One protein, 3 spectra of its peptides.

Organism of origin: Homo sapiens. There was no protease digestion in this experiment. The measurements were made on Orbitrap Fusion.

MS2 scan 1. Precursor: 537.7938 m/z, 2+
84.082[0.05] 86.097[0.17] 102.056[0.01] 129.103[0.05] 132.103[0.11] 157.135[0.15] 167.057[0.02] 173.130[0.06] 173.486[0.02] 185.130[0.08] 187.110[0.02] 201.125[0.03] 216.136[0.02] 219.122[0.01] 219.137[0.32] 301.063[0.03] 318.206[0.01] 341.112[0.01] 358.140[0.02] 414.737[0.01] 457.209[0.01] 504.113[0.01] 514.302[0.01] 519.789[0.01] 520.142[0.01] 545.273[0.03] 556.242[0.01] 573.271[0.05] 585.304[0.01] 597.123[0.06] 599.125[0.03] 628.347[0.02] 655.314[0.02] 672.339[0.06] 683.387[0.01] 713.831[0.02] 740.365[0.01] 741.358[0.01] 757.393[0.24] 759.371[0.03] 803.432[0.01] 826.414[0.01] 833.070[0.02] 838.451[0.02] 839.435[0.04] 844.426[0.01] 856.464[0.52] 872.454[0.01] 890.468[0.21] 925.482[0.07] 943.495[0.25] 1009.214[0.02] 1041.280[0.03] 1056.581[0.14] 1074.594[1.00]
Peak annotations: y1 +L at 132.10; y2 +S at 219.14; y3 +V at 318.21; y7 at 803.43; y8 +S at 890.47; b2 +AL at 185.13; b5 +SKN at 514.30; b6 +N at 628.35; b7 +E at 757.39; b8 +V at 856.46; b9 +S at 943.50; y2-H2O at 201.13; y8-H2O at 872.45; b7-NH3 at 740.37; b8-H2O at 838.45; b8-NH3 at 839.44; b9-H2O at 925.48; a2 at 157.14; parent at 1074.59; internal-VS at 187.11; internal-SK at 216.14; internal-NNE at 358.14; internal-NNEV at 457.21; immonium K-NH3 at 84.08; immonium L/I at 86.10; immonium E at 102.06
Interpretation: ALSKNNEVSL [confident]

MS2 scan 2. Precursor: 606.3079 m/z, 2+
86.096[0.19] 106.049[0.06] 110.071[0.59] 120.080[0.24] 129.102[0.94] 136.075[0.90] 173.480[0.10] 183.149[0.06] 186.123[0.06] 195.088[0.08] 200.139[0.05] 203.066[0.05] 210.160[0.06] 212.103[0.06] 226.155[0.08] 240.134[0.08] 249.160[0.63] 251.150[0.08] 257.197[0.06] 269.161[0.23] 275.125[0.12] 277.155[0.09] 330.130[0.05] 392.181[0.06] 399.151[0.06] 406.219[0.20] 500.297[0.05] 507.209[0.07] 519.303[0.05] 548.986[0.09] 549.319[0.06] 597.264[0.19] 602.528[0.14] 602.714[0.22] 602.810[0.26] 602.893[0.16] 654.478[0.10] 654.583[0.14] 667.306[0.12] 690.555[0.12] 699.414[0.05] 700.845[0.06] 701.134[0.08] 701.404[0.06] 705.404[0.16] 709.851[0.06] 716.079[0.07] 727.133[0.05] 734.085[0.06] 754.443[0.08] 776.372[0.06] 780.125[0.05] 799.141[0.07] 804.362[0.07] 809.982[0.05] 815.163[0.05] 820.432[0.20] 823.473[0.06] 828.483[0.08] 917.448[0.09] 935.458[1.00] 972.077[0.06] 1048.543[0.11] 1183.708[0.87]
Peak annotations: y2 +HL at 269.16; y3 +H at 406.22; y4 +L at 519.30; y6 +VS at 705.40; y7 +D at 820.43; y8 +D at 935.46; y9 +L at 1048.54; b2 +YL at 277.16; b3 +D at 392.18; b4 +D at 507.21; y2-H2O at 251.15; y8-H2O at 917.45; a2 at 249.16; internal-HH at 275.13; internal-DDV at 330.13; immonium L/I at 86.10; immonium H at 110.07; immonium Y at 136.08
Interpretation: YLDDVSLHHL [confident]

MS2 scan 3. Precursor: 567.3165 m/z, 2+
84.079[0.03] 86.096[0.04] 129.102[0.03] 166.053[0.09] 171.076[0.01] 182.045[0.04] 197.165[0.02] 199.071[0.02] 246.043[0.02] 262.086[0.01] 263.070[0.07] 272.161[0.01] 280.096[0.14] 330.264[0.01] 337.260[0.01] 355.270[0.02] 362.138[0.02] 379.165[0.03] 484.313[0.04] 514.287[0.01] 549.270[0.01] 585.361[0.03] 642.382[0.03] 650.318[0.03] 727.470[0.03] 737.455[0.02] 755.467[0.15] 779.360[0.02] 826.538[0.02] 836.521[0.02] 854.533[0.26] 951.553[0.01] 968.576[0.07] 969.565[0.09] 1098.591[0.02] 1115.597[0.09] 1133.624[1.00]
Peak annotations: y1 +M[Oxidation] at 166.05; y2 +N at 280.10; y3 +V at 379.17; y5 +GL at 549.27; y6 +T at 650.32; y7 +E at 779.36; b3 +KLL at 355.27; b4 +E at 484.31; b5 +T at 585.36; b6 +G at 642.38; b7 +L at 755.47; b8 +V at 854.53; b9 +N at 968.58; y2-H2O at 262.09; y2-NH3 at 263.07; y3-NH3 at 362.14; b3-H2O at 337.26; b7-H2O at 737.46; b8-H2O at 836.52; b9-NH3 at 951.55; a7 at 727.47; a8 at 826.54; parent at 1133.62; internal-TGL at 272.16; immonium L/I at 86.10
Interpretation: KLLETGLVNM[Oxidation] [confident]

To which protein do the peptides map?
Protein MON2 homolog (MON2, Q7Z3U7).